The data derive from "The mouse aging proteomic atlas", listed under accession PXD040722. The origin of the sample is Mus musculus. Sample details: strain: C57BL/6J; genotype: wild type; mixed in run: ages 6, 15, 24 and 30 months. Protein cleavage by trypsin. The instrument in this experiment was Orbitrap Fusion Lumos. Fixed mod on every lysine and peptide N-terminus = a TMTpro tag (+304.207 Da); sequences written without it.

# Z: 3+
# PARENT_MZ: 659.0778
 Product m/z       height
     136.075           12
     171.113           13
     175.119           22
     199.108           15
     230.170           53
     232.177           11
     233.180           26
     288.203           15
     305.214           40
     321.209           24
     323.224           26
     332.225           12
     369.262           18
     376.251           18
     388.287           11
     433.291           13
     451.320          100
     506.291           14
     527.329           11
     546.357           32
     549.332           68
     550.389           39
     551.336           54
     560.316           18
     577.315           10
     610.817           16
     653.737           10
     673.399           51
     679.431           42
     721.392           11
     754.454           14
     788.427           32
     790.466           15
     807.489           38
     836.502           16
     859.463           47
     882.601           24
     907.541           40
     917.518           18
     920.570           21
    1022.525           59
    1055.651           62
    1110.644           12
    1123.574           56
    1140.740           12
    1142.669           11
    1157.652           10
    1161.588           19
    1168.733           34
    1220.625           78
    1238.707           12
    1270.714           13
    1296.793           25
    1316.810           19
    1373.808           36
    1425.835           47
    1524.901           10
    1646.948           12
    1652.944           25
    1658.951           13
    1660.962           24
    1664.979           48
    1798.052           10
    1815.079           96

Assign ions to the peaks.
- y1, 451.32
- y2, 550.39
- y3, 679.43
- y4, 807.49
- y5, 920.57
- y6, 1110.64
- y7, 1238.71
- b1^2, 369.26
- b2^2, 433.29
- b3, 1055.65
- b4, 1168.73
- b5, 1296.79
- b6, 1425.84
- b7, 1524.90
- y4-17, 790.47
- a4, 1140.74
- cleaved tag, 305.21

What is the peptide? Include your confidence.
KQW(kyn)LQEVK
Est. probability: 90%

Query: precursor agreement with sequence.
With a calculated m/z of 659.0767, the error comes to +1.6 ppm.

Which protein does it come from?
Aspartate aminotransferase, mitochondrial (Got2, P05202), residues 338 to 345.

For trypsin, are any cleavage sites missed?
1 found, after K1.

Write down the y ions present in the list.
y1, y2, y3, y4, y5, y6 and y7.